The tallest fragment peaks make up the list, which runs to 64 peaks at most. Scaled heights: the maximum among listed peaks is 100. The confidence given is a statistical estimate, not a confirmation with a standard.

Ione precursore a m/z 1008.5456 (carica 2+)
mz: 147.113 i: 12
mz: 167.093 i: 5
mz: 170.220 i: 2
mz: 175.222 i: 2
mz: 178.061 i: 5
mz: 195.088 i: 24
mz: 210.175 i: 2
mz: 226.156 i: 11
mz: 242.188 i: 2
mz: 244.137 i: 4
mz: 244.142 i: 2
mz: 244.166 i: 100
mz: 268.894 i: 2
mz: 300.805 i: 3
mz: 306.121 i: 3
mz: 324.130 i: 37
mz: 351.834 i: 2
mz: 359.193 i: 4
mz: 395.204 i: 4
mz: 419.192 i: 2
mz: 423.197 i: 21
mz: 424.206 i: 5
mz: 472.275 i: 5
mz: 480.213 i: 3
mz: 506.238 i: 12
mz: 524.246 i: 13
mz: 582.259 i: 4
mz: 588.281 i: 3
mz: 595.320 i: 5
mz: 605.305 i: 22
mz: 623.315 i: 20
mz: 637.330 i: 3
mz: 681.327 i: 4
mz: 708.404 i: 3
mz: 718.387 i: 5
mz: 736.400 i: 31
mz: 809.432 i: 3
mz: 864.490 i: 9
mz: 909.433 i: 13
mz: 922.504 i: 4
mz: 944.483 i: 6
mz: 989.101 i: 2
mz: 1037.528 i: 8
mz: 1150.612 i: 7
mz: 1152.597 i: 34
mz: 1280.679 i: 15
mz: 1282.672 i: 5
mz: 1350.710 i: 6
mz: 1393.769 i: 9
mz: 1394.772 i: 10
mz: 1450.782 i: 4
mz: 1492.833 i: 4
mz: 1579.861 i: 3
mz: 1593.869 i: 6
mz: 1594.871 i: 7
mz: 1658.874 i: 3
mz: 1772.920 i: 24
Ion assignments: 147.113 y1 +K; 244.166 y2 +P; 359.193 y3 +D; 472.275 y4 +L; 1152.597 y10; 1280.679 y11 +K; 1393.769 y12 +L; 1492.833 y13 +V; 1593.869 y14 +T; 195.088 b2 +GH; 324.130 b3 +E; 423.197 b4 +V; 524.246 b5 +T; 623.315 b6 +V; 736.400 b7 +L; 864.490 b8 +K; 1282.672 b12; 1772.920 b16; 226.156 y2-H2O; 1037.528 y9-H2O; 306.121 b3-H2O; 506.238 b5-H2O; 605.305 b6-H2O; 718.387 b7-H2O; 167.093 a2; 395.204 a4; 595.320 a6; 708.404 a7; 242.188 internal-LK; 419.192 internal-PSAY; 582.259 internal-PSAYY; 681.327 internal-PSAYYV; 1394.772 y12 isotope; 1594.871 y14 isotope
Call: GHEVTVLKPSAYYVLDPK 99%
Modifications: none | Theoretical neutral mass: 2015.0728 Da | Error: +1.9 ppm | Explained intensity: 84% | Bonds covered: 12 of 17 | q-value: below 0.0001 | Stretches of unproven order: G1-H2, P9-Y12, Y13-V14

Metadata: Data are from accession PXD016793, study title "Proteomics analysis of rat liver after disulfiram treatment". Origin (species): Rattus norvegicus. Sample details: strain: Sprague-Dawley; material: liver; treatment: disulfiram; dose: 100 mg/kg body weight; medium: standard diet; time: 12 weeks. Proteolysis was carried out with trypsin. How were the spectra acquired? On Q Exactive, using HCD.